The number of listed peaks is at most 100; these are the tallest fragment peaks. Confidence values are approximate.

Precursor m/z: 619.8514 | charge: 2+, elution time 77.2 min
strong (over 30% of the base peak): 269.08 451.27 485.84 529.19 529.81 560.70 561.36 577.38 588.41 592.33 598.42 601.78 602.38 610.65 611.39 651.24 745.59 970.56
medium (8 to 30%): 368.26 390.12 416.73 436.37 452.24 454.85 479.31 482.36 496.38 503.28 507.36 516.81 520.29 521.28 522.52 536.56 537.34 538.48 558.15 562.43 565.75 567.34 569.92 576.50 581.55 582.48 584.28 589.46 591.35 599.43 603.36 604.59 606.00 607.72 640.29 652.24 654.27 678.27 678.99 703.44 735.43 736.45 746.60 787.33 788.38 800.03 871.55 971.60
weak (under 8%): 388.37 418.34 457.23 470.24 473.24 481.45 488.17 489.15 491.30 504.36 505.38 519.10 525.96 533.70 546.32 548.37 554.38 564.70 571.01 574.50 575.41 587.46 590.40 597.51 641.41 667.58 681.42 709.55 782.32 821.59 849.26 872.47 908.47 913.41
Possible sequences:
- [TMTpro]-LGIPDAVSY (confidence 98%)
Formula: C51[13C]7H92N10[15N]2O17 | Calculated mass: 1237.6879 Da | Precursor mass error: +0.3 ppm | Explained intensity: 21% | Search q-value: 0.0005 | From protein: E3 UFM1-protein ligase 1 (UFL1, O94874) | Location: 275-283 | Organism: Homo sapiens | Observed mass: 1237.688 Da | Specificity: one end was not made by the enzyme | Residues the ladder does not order: G2-I3, P4-A6, S8-Y9
Peak identities: y2+ = 269.08, y3+ = 368.26, y6+ = 651.24, b1+ = 418.34, b3+ = 588.41, b6+ = 871.55, b7+ = 970.56, b2-H2O+ = 457.23, b5-H2O+ = 782.32, parent-H2O++ = 610.65, b3+ isotope = 589.46, y6+ isotope = 652.24, b6+ isotope = 872.47, b7+ isotope = 971.60

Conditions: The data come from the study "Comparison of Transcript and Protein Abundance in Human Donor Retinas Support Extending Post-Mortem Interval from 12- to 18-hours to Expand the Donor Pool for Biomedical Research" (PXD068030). organism=Homo sapiens. Conditions of this sample: material: retina (macular punch inferior to fovea); mixed in multiplex: post-mortem interval 12 h and 18 h, 7 donors; fraction: high pH fraction 22% acetonitrile. Digestion of the proteins employed trypsin. Acquired on Orbitrap Eclipse with CID. Fragment m/z values are accurate only to about 0.5.